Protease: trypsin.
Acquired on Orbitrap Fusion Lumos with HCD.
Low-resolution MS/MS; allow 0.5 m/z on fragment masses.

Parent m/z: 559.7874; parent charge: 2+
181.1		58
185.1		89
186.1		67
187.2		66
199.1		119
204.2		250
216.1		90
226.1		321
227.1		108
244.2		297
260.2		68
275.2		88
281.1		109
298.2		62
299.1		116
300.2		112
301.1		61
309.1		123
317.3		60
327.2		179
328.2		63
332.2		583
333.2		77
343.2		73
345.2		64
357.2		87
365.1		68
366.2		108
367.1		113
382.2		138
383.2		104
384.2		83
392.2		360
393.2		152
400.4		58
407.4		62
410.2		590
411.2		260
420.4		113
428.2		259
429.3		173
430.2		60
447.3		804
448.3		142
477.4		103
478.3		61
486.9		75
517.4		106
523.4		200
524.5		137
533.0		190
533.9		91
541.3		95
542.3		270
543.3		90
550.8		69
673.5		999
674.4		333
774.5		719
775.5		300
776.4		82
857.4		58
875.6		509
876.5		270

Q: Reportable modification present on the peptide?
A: None.

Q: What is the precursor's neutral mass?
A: 1117.560 Da, obtained as 2 × (m/z − 1.00728).

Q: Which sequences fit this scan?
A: ENTTIIDGAGK
Estimated confidence: 99%

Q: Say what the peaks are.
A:
204.2: y2
216.1: a2
226.1: b2-H2O
244.2: b2
275.2: y3
317.3: a3
327.2: b3-H2O
332.2: y4
345.2: b3
428.2: b4-H2O
447.3: y5
448.3: y5 M+1
541.3: b5-H2O
542.3: b5-NH3
550.8: p-H2O++
673.5: y7
674.4: y7 M+1
774.5: y8
775.5: y8 M+1
857.4: y9-H2O
875.6: y9
876.5: y9 M+1